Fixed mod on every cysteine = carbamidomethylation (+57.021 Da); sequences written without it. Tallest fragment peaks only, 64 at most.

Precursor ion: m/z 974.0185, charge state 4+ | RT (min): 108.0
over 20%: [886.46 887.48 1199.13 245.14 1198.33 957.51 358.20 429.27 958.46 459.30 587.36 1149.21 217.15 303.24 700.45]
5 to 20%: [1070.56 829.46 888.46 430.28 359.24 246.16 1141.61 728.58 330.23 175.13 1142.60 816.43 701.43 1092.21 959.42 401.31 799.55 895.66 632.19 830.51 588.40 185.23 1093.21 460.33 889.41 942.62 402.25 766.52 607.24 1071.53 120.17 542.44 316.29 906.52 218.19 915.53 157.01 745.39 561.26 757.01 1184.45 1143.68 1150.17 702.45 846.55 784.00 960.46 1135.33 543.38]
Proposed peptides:
- FTNEN(+0.98)GNKPPVSLIVGREDNLVPFIAIAGEIQGVGAR, probability 70%
- FTN(+0.98)ENGNKPPVSLIVGREDNLVPFIAIAGEIQGVGAR, probability 10%
- FTNENGN(+0.98)KPPVSLIVGREDNLVPFIAIAGEIQGVGAR, probability 5%
Protein match: Uncharacterized protein (SPN3US_0029, G5DEC2)
Protein's organism: Salmonella phage
Observed mass: 3892.045 Da
What each peak is under the best match:
* 886.46 = y9
* 887.48 = y9 iso1
* 1198.33 = b22 2+
* 957.51 = y10
* 958.46 = y10 iso1
* 459.30 = y5
* 587.36 = y6
* 303.24 = y3
* 700.45 = y7
* 1070.56 = y11
* 829.46 = y8
* 246.16 = y2
* 1141.61 = y12
* 728.58 = b20 3+
* 175.13 = y1
* 1142.60 = y12 iso1
* 701.43 = y7 iso1
* 1092.21 = b20 2+
* 830.51 = y8 iso1
* 588.40 = y6 iso1
* 460.33 = y5 iso1
* 402.25 = y4
* 607.24 = b5
* 1071.53 = y11 iso1
* 120.17 = imm(F)
* 906.52 = b8
* 757.01 = b14 2+

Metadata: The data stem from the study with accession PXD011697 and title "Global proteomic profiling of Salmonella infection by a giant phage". The biological source of the sample is Salmonella phage SPN3US. Conditions of this sample: material: cells; medium: M9CA medium with glucose. Enzymatic digestion was performed using trypsin. MS used: Orbitrap Fusion Lumos. Fragments were measured at unit resolution, so match them within 0.5 m/z.